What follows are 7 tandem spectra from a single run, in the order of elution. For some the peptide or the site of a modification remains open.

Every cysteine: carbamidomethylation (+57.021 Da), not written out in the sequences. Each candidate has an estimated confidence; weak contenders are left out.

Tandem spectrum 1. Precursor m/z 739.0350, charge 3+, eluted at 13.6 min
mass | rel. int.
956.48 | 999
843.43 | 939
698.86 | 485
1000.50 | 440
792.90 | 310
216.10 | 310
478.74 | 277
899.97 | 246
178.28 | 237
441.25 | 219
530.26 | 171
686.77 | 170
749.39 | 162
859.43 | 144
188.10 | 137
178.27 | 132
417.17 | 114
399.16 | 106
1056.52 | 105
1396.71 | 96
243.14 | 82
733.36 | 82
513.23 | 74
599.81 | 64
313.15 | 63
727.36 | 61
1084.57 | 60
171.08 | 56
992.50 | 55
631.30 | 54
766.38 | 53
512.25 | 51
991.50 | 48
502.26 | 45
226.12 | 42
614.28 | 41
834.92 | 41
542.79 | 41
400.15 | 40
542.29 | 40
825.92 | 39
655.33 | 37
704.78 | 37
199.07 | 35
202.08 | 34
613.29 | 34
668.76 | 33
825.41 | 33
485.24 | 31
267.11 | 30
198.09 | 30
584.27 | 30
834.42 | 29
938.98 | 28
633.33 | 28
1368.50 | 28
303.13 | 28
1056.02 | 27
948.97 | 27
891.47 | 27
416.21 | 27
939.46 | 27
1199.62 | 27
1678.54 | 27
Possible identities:
- NTSNITSTPTNKPPENSSK(ac)R 0.85
Peak annotations: 633.33 y5, 859.43 y7, 956.48 y8, 478.74 y8++, 1084.57 y9, 542.79 y9++, 599.81 y10++, 1396.71 y12, 698.86 y12++, 749.39 y13++, 792.90 y14++, 843.43 y15++, 899.97 y16++, 1000.50 y18++, 216.10 b2, 303.13 b3, 417.17 b4, 530.26 b5, 631.30 b6, 727.36 b14++, 502.26 y4-NH3, 939.46 y8-NH3, 834.42 y15-H2O++, 834.92 y15-NH3++, 991.50 y18-H2O++, 198.09 b2-H2O, 199.07 b2-NH3, 399.16 b4-H2O, 400.15 b4-NH3, 512.25 b5-H2O, 513.23 b5-NH3, 613.29 b6-H2O, 614.28 b6-NH3, 188.10 a2, 733.36 precursor-NH3+++, 202.08 int. SN, 243.14 int. NK, 313.15 int. PTN, 416.21 int. TSNI, 441.25 int. PTNK

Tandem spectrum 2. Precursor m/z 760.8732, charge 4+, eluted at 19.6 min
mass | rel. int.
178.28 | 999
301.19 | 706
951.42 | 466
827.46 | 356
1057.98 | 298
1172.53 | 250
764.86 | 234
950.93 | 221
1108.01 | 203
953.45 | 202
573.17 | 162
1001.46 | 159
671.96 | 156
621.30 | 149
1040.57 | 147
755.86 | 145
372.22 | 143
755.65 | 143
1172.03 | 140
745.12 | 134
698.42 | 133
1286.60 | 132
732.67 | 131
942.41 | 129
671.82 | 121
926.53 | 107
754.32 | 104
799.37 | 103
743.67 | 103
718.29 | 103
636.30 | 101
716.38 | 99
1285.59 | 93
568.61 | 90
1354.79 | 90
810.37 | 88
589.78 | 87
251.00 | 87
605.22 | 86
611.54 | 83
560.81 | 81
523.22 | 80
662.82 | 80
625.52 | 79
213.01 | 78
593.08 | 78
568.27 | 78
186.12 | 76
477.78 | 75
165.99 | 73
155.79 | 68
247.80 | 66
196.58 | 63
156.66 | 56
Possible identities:
- KNHKEEM(ox)SQLTGQ(deam)NSGDVNVEINVAPGK 0.50
- KNHKEEM(ox)SQLTGQN(deam)SGDVNVEINVAPGK 0.30
Peak annotations (best match): 301.19 y3, 372.22 y4, 698.42 y7, 827.46 y8, 926.53 y9, 1040.57 y10, 621.30 b10++, 671.82 b11++, 764.86 b13++, 951.42 b17++, 1057.98 b19++, 1172.03 b21++, 1285.59 b23++, 186.12 y2-H2O, 662.82 b11-H2O++, 755.86 b13-H2O++, 942.41 b17-H2O++, 1172.53 b21++ M+1

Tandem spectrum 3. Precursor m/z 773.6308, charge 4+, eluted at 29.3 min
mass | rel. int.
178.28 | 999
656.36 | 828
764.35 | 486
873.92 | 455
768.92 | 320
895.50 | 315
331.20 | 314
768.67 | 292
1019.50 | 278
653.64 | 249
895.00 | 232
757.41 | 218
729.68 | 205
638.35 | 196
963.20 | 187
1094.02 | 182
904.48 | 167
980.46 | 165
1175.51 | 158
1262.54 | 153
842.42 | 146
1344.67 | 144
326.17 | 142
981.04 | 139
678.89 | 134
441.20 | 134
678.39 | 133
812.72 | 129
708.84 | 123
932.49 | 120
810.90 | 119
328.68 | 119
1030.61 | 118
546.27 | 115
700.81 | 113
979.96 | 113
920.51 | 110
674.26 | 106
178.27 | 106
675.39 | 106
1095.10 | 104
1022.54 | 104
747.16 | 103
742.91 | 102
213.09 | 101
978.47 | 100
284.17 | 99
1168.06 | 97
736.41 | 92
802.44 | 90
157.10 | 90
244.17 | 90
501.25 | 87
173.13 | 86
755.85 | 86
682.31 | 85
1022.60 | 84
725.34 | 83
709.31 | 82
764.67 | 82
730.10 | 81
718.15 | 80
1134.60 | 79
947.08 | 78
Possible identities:
- LAEHVTYVHM(ox)HNK(ac)QPDLDFTPVEPSK at M+1 0.80
Peak annotations: 331.20 y3, 656.36 y6, 328.68 y6++, 757.41 y7, 904.48 y8, 1019.50 y9, 1344.67 y12, 873.92 b14++, 979.96 b16++, 653.64 b16+++, 1094.02 b18++, 729.68 b18+++, 157.10 y3-H2O++, 638.35 y6-H2O, 501.25 y9-H2O++, 326.17 int. PDL, 441.20 int. PDLD, 980.46 b16++ M+1

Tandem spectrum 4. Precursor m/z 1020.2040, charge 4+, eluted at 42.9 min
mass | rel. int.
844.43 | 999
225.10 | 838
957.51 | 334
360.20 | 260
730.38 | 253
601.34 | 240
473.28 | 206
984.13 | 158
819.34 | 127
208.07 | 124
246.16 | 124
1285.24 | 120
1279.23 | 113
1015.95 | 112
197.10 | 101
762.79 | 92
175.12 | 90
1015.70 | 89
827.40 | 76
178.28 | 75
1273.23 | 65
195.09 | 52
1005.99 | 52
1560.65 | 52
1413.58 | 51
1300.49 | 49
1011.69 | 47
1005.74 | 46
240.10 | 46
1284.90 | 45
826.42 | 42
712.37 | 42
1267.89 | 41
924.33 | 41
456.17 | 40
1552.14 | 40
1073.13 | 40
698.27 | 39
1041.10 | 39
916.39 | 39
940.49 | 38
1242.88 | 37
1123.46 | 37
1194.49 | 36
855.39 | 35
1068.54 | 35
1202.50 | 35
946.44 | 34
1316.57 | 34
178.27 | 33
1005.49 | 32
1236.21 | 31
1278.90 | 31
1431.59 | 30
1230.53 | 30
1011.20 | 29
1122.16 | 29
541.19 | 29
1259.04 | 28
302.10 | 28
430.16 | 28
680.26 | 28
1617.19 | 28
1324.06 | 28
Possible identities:
- SHPENDEDREGEELKN(-nh3)NGESAIEQGEDEINEQLNAR 0.20
- SHPENDEDREGEELKNN(-nh3)GESAIEQGEDEINEQLNAR 0.20
Peak annotations (best match): 175.12 y1, 246.16 y2, 360.20 y3, 473.28 y4, 601.34 y5, 730.38 y6, 844.43 y7, 957.51 y8, 1285.24 y34+++, 225.10 b2, 680.26 b6, 924.33 b8, 698.27 b12++, 762.79 b13++, 819.34 b14++, 1041.10 b28+++, 1202.50 b32+++, 712.37 y6-H2O, 826.42 y7-H2O, 827.40 y7-NH3, 940.49 y8-NH3, 1068.54 y9-H2O, 1552.14 b28-H2O++, 197.10 a2, 1015.70 precursor-H2O++++, 1015.95 precursor-NH3++++, 302.10 int. GED, 430.16 int. QGED, 456.17 int. PEND

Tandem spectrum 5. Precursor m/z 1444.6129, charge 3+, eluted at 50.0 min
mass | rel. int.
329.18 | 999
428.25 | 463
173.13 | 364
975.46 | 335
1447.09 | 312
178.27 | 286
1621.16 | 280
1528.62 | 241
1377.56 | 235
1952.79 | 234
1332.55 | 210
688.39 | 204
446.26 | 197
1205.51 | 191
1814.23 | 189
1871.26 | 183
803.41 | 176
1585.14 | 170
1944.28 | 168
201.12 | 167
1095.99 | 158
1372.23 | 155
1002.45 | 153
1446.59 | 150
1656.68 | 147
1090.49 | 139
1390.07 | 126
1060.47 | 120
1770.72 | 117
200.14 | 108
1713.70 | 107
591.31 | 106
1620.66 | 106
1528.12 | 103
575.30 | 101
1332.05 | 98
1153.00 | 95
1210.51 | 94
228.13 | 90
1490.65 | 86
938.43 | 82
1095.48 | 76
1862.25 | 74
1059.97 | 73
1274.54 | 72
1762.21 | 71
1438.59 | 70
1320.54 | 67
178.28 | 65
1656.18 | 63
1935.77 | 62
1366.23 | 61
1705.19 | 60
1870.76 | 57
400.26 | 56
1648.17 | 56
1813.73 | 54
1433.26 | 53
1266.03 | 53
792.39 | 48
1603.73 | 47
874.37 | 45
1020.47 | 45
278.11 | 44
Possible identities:
- SIQVYNSNN(deam)AANYNDDQDDADERDLLGDDDGDDLEK(ac)EK 0.25
- SIQVYNSNNAAN(deam)YNDDQDDADERDLLGDDDGDDLEK(ac)EK 0.25
- SIQVYNSNNAANYNDDQDDADERDLLGDDDGDDLEK(ac)EK at M+1 0.20
- SIQVYNSNNAANYNDDQDDADERDLLGDDDGDDLEKEK(ac) at M+1 0.10
Peak annotations (best match): 446.26 y3, 575.30 y4, 688.39 y5, 803.41 y6, 975.46 y8, 1090.49 y9, 1205.51 y10, 1320.54 y11, 1377.56 y12, 1490.65 y13, 1603.73 y14, 1002.45 y17++, 1059.97 y18++, 1095.48 y19++, 1153.00 y20++, 1210.51 y21++, 1274.54 y22++, 1332.05 y23++, 1446.59 y25++, 1528.12 y26++, 1585.14 y27++, 1620.66 y28++, 1656.18 y29++, 1713.70 y30++, 1770.72 y31++, 1814.23 y32++, 1871.26 y33++, 1952.79 y34++, 201.12 b2, 329.18 b3, 428.25 b4, 591.31 b5, 792.39 b7, 1266.03 y22-NH3++, 1705.19 y30-NH3++, 1762.21 y31-NH3++, 1862.25 y33-H2O++, 1944.28 y34-NH3++, 1870.76 b34-NH3++, 173.13 a2, 400.26 a4, 1438.59 precursor-H2O+++, 200.14 int. QV-CO, 228.13 int. QV, 278.11 int. YN, 1060.47 y18++ M+1, 1095.99 y19++ M+1, 1332.55 y23++ M+1, 1447.09 y25++ M+1, 1528.62 y26++ M+1, 1621.16 y28++ M+1, 1656.68 y29++ M+1

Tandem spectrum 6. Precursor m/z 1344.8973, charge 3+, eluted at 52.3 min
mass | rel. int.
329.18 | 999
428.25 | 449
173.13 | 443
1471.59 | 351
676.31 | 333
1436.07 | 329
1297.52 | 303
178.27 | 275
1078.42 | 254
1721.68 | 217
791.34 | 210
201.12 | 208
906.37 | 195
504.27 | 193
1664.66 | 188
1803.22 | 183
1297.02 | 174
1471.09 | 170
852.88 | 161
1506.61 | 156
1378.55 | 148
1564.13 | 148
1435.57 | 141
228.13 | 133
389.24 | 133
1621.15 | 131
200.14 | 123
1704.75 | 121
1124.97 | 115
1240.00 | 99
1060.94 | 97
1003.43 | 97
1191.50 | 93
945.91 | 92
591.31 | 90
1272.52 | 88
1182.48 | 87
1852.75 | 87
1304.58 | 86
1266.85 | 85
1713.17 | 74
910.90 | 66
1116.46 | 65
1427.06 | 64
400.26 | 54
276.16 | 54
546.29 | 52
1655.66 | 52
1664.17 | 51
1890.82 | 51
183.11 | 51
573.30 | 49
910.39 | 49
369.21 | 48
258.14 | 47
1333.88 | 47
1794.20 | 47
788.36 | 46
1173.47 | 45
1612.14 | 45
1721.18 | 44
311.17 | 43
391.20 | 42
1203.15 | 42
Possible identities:
- SIQVYNSNN(deam)AANYNDDQDDADERDLLGDDDGDDLEK 0.85
- SIQVYNSN(deam)NAANYNDDQDDADERDLLGDDDGDDLEK 0.10
Peak annotations (best match): 276.16 y2, 389.24 y3, 504.27 y4, 676.31 y6, 791.34 y7, 906.37 y8, 1078.42 y10, 1191.50 y11, 1304.58 y12, 788.36 y14++, 1704.75 y15, 852.88 y15++, 910.39 y16++, 1890.82 y17, 945.91 y17++, 1003.43 y18++, 1060.94 y19++, 1124.97 y20++, 1182.48 y21++, 1240.00 y22++, 1297.02 y23++, 1378.55 y24++, 1435.57 y25++, 1471.09 y26++, 1506.61 y27++, 1621.15 y29++, 1664.66 y30++, 1721.68 y31++, 1803.22 y32++, 1852.75 y33++, 201.12 b2, 329.18 b3, 428.25 b4, 591.31 b5, 258.14 y2-H2O, 1116.46 y20-NH3++, 1427.06 y25-NH3++, 1612.14 y29-H2O++, 1655.66 y30-H2O++, 1713.17 y31-NH3++, 1794.20 y32-H2O++, 183.11 b2-H2O, 311.17 b3-H2O, 573.30 b5-H2O, 173.13 a2, 400.26 a4, 200.14 int. QV-CO, 228.13 int. QV, 391.20 int. QVY, 910.90 y16++ M+1, 1297.52 y23++ M+1, 1436.07 y25++ M+1, 1471.59 y26++ M+1

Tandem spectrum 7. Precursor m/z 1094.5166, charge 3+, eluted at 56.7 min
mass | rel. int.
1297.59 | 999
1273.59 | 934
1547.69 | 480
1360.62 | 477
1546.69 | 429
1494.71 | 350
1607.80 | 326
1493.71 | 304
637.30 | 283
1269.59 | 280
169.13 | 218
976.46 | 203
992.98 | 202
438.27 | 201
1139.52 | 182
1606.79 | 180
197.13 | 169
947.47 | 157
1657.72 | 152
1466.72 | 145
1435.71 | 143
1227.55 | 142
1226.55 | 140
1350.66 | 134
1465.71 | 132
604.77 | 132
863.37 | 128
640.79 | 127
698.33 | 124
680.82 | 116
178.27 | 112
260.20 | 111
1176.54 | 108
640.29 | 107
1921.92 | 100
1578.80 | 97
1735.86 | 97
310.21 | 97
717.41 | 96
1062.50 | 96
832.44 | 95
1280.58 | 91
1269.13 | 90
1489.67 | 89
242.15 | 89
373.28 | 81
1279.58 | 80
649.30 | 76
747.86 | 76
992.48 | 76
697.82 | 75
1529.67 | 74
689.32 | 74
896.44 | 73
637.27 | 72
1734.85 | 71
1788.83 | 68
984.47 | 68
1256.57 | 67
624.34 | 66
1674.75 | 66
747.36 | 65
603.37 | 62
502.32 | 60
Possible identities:
- MSFDRPEIYSAPVLQGESPNDDDNTEIIK at M+1 0.99
Peak annotations: 260.20 y2, 373.28 y3, 502.32 y4, 603.37 y5, 717.41 y6, 832.44 y7, 947.47 y8, 1062.50 y9, 1176.54 y10, 1273.59 y11, 637.30 y11++, 1360.62 y12, 680.82 y12++, 1489.67 y13, 1546.69 y14, 1674.75 y15, 992.48 y18++, 637.27 b5, 863.37 b7, 976.46 b8, 1139.52 b9, 1226.55 b10, 1297.59 b11, 649.30 b11++, 697.82 b12++, 1493.71 b13, 747.36 b13++, 1606.79 b14, 1734.85 b15, 896.44 b16++, 1256.57 y11-NH3, 1529.67 y14-NH3, 1657.72 y15-NH3, 604.77 b10-H2O++, 1279.58 b11-H2O, 640.29 b11-H2O++, 1269.59 a11, 1465.71 a13, 1578.80 a14, 169.13 int. PV-CO, 197.13 int. PV, 242.15 int. LQ, 310.21 int. PVL, 438.27 int. PVLQ, 624.34 int. PVLQGE, 640.79 b11-H2O++ M+1, 698.33 b12++ M+1, 747.86 b13++ M+1, 992.98 y18++ M+1, 1227.55 b10 M+1, 1280.58 b11-H2O M+1, 1466.72 a13 M+1, 1494.71 b13 M+1, 1547.69 y14 M+1, 1607.80 b14 M+1, 1735.86 b15 M+1

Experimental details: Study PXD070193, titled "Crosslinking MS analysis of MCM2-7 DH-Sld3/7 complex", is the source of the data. Sampled organism(s): Saccharomyces cerevisiae. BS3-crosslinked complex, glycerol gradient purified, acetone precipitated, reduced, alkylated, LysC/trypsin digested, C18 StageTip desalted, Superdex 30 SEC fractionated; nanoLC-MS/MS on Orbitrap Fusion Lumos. Recorded for this sample: run type: fraction series; material: purified MCM2-7 double hexamer-Sld3/Sld7 protein complex; treatment: BS3 crosslinking; dose: 5 mM BS3; extract: tryptic peptides, size exclusion enriched crosslinked peptides; fraction: SEC fraction 7. Peptides were produced with trypsin as the protease. Spectrometer: Orbitrap Fusion Lumos.